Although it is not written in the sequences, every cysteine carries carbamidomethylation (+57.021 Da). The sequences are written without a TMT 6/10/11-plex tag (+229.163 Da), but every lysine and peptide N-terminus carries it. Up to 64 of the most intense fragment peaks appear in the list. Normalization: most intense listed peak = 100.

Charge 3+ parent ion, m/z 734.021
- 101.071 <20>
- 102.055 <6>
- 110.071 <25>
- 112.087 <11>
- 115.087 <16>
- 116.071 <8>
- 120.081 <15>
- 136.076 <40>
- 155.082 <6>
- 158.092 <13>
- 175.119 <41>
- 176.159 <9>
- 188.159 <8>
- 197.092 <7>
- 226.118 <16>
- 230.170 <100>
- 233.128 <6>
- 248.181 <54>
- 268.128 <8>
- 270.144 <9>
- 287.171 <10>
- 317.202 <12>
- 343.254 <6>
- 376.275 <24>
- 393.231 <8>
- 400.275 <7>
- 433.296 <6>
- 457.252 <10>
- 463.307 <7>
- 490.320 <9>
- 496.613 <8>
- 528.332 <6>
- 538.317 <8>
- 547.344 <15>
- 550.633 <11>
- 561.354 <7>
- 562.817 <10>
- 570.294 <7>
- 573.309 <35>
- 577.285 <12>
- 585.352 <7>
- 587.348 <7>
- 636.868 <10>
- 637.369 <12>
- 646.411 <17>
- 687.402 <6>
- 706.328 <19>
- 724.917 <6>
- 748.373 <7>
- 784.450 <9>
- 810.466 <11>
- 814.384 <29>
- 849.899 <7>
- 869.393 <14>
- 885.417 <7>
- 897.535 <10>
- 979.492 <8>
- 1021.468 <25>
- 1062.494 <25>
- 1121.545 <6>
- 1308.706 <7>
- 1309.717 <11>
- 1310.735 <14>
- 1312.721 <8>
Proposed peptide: SMEEYLRPYNDAAQQR
Confidence in the match: fairly confident, 90%
Molecular formula: C91[13C]4H147N26[15N]O31S
Share of listed intensity explained: 43%
Bonds covered: 9 of 15
Protein match: Sodium/potassium-transporting ATPase subunit beta (ATP1B4, I3J2V5)
Protein's organism: Oreochromis niloticus
Precursor neutral mass: 2199.041 Da
Residues whose order the peaks leave open: M2-E3, L6-R7, P8-D11
Peak annotations: 230.170 is intact tag, 175.119 is y1, 136.076 is Y immonium, 573.309 is y5, 814.384 is b11 2+, 1062.494 is y9, 101.071 is Q immonium, 706.328 is b4, 869.393 is b5, 158.092 is y1-NH3, 317.202 is b1, 577.285 is b3, 112.087 is R-NH3 immonium, 849.899 is b12 2+, 885.417 is b13 2+, 1121.545 is b7-NH3, 102.055 is E immonium

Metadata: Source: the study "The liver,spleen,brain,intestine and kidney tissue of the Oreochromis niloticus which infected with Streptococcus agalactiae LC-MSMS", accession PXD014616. Sample organism: Oreochromis niloticus niloticus. Conditions of this sample: fraction: 10. The peptides come from proteins digested with trypsin. Fragmentation: HCD; instrument: Q Exactive.